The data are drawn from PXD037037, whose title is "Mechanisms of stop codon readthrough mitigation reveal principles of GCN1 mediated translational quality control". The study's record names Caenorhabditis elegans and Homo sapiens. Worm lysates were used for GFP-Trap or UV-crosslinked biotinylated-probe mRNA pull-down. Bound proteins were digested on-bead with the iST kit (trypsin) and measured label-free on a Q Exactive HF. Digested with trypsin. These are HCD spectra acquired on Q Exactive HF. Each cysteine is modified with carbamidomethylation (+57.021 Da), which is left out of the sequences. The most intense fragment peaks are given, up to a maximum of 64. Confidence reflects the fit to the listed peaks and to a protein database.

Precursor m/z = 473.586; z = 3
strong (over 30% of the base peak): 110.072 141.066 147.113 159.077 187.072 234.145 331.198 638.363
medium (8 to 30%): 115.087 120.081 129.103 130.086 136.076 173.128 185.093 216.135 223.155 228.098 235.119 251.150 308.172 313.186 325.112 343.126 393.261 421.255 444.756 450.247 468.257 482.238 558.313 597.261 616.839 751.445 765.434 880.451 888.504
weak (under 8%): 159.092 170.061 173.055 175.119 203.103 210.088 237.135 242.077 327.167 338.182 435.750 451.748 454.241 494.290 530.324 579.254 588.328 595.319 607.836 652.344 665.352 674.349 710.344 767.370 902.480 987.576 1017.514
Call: AN[Deamidated]GSTVHIGIHPSK, probability 99%
Chemical formula: C61H99N19O20; Calculated mass: 1417.7314 Da; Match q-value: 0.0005; Species: Caenorhabditis elegans; Residues whose order the peaks leave open: S4-T5, G9-I10
Fragment matches: 331.198 y3; 110.072 immonium H; 159.077 a2; 187.072 b2; 234.145 y2; 147.113 y1; 638.363 y6; 888.504 y8; 751.445 y7; 444.756 y8++; 421.255 int. HIGI; 129.103 y1-H2O; 308.172 int. HIG; 130.086 y1-NH3; 223.155 int. HI-CO; 313.186 y3-H2O; 616.839 y12++; 185.093 int. PS; 235.119 int. HP; 468.257 y4; 251.150 int. HI; 450.247 y4-H2O; 216.135 y2-H2O; 607.836 y12-H2O++; 674.349 y13++; 338.182 int. TVH; 237.135 int. VH; 494.290 y9++; 588.328 y11++; 665.352 y13-H2O++; 173.055 int. N[Deamidated]G; 987.576 y9; 435.750 y8-H2O++